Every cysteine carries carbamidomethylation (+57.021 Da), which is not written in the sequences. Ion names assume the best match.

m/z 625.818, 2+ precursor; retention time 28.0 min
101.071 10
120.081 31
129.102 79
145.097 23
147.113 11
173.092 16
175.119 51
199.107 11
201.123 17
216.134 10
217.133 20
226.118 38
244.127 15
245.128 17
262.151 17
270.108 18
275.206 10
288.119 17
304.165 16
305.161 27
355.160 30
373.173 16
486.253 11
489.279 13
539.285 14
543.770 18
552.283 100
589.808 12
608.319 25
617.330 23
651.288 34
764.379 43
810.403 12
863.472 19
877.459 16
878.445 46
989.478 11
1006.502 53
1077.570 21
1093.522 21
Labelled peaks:
| m/z | ion |
|---|---|
| 175.119 | y(1) +R |
| 262.151 | y(2) +S |
| 489.279 | y(4) +QV |
| 617.330 | y(5) +Q |
| 878.445 | y(7) +NF |
| 1006.502 | y(8) +Q |
| 552.283 | y(9)^2+ +P |
| 245.128 | b(2) +FP |
| 989.478 | b(8) |
| 543.770 | y(9)-17^2+ |
| 217.133 | a(2) |
| 226.118 | int. PQ |
| 101.071 | immonium Q |
| 120.081 | immonium F |
Top candidate: FPQNFQQVSR
Reliability: very strong, 99%
Modifications: none | Elemental formula: C56H83N17O16 | Calculated mass: 1249.6204 Da | Intensity explained: 45% | Cleavages seen: 7 of 9 | Organism: Psylliodes chrysocephalus | Order taken from the database: N4-F5, Q7-V8

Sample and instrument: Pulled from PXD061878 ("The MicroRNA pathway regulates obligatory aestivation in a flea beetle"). Organism(s): Psylliodes chrysocephalus. Conditions of this sample: material: whole body, adult females (pool of 4). The digestion used trypsin. The peptide ions were fragmented by HCD; the mass spectrometer was Q Exactive.